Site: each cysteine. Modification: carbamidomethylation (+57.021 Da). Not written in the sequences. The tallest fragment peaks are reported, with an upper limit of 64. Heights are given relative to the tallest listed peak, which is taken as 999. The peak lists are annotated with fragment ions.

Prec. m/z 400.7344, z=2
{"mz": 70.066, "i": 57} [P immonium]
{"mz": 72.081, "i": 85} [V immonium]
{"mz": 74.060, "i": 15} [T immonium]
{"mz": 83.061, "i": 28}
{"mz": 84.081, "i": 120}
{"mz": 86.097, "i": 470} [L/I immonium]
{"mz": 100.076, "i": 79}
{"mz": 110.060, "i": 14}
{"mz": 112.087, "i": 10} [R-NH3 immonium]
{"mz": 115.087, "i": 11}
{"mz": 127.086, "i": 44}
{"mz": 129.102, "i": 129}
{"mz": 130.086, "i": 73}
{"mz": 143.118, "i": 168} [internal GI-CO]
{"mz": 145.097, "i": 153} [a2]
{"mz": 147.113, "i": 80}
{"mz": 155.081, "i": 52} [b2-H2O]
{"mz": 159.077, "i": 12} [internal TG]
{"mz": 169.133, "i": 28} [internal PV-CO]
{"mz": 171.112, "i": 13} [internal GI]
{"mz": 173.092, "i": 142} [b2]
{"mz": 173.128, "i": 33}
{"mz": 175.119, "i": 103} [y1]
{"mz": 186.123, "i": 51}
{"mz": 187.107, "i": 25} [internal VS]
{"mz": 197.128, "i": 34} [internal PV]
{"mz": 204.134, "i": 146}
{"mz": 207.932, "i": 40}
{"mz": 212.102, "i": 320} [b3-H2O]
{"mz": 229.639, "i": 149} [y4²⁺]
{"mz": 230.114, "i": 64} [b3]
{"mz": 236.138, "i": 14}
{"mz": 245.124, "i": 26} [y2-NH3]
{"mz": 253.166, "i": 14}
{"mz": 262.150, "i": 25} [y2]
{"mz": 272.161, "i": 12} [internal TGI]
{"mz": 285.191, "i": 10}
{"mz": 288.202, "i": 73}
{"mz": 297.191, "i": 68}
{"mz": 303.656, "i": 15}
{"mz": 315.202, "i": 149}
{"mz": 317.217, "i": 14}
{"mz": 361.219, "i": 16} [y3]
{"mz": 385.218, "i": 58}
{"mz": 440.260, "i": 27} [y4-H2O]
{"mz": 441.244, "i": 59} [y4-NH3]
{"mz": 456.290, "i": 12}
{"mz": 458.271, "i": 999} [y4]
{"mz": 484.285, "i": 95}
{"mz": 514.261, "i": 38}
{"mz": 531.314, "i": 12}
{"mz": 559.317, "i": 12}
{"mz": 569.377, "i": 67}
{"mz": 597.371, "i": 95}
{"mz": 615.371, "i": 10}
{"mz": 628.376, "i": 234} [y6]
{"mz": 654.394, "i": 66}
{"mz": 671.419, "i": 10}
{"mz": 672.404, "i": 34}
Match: ATGIPVSR
Assignment confidence: firm, 99%
PTMs: none
Elemental formula: C34H61N11O11
Theoretical neutral mass: 799.4552 Da
Precursor mass error: -1.2 ppm
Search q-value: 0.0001
Neutral mass: 799.454 Da
Residues the ladder does not order: A1-T2

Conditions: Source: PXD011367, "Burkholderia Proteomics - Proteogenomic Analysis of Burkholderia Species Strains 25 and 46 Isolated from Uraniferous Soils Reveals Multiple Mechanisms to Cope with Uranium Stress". This one is from Burkholderia sp. H5.7(2011). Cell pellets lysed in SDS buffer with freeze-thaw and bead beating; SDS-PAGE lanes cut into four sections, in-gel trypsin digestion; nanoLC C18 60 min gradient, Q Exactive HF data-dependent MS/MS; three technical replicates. The sample: strain: SRS-46; genome: SAMN08567954; material: cells; treatment: untreated (no uranium); dose: 0 µM uranium; time: 1 day; medium: 4 M medium with 0.04% yeast extract. Protease for the digest: trypsin.